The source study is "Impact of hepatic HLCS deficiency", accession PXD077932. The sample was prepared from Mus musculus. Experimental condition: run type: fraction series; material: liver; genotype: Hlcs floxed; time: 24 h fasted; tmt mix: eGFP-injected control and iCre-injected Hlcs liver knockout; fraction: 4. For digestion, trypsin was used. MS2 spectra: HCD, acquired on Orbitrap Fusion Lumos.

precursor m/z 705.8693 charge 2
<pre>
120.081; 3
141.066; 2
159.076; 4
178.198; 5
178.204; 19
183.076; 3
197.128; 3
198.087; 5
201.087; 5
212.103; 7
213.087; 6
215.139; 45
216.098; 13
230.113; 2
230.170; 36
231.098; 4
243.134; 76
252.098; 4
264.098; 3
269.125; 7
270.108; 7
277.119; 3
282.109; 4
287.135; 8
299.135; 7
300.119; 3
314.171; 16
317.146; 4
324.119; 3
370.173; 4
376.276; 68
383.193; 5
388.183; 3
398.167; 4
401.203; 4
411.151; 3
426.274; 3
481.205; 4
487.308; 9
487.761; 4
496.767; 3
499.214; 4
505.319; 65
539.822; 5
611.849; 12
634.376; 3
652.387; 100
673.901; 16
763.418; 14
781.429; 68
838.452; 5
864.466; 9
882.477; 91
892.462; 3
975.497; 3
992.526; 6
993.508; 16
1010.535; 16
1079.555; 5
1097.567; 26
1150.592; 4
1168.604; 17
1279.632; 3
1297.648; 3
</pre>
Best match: IEASQTEFEK(tmt) (99%)
Modifications: a TMT 6/10/11-plex tag on K10 | Mass error: -0.0 ppm | Matched intensity: 87% | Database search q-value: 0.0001 | Protein: Protein transport protein Sec31A (Sec31a, Q3UPL0) | Location: 461-470 | Precursor neutral mass: 1409.724 Da
Assigned peaks: 376.276 y1 | 505.319 y2 | 652.387 y3 | 781.429 y4 | 882.477 y5 | 1010.535 y6 | 1097.567 y7 | 1168.604 y8 | 1297.648 y9 | 243.134 b2 | 314.171 b3 | 401.203 b4 | 487.308 y2-H2O | 634.376 y3-H2O | 763.418 y4-H2O | 864.466 y5-H2O | 992.526 y6-H2O | 993.508 y6-NH3 | 496.767 y6-H2O++ | 1079.555 y7-H2O | 1150.592 y8-H2O | 1279.632 y9-H2O | 383.193 b4-H2O | 215.139 a2 | 141.066 internal AS-H2O | 159.076 internal AS | 183.076 internal EA-H2O | 198.087 internal SQ-H2O | 201.087 internal EA | 212.103 internal QT-H2O | 213.087 internal TE-H2O | 216.098 internal SQ | 230.113 internal QT | 231.098 internal TE | 269.125 internal ASQ-H2O | 277.119 internal EF | 287.135 internal ASQ | 299.135 internal SQT-H2O | 317.146 internal SQT | 388.183 internal ASQT | 120.081 Imm-F | 230.170 intact tag